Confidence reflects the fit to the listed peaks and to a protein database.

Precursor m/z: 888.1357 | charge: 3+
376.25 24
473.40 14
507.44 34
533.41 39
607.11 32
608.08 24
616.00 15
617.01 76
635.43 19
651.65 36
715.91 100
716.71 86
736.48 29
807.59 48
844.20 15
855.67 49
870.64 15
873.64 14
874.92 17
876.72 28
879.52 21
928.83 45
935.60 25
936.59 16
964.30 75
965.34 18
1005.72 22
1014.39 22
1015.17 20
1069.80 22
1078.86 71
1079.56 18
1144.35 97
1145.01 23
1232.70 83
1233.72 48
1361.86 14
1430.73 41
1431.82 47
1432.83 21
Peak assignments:
376.25: y_1
507.44: y_2
635.43: y_3
736.48: y_4
807.59: y_5
935.60: y_6
1232.70: y_9
617.01: y_9²⁺
1361.86: y_10
616.00: b_8²⁺
651.65: b_9²⁺
1430.73: b_10
715.91: b_10²⁺
928.83: b_14²⁺
964.30: b_15²⁺
1014.39: b_16²⁺
1078.86: b_17²⁺
1144.35: b_18²⁺
855.67: b_13-H2O²⁺
1005.72: b_16-H2O²⁺
1069.80: b_17-H2O²⁺
936.59: y_6 13C
1233.72: y_9 13C
Possible identities:
1) [+229.1629]-MHILEETFAEPSLQATQMK[+229.1629] (confidence 99%)
Modifications: a TMT 6/10/11-plex tag on the N-terminus and a TMT 6/10/11-plex tag on K19 | Share of listed intensity explained: 69% | Cleavages seen: 9 of 18 | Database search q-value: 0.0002 | Taxon: Homo sapiens | Precursor neutral mass: 2661.385 Da | Order not shown by the fragments: M1-F8, P11-L13

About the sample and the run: Sample origin: Homo sapiens. The proteins had been digested by trypsin. Instrument: Orbitrap Fusion Lumos; fragmentation: CID. Fragment tolerance: 0.5 m/z.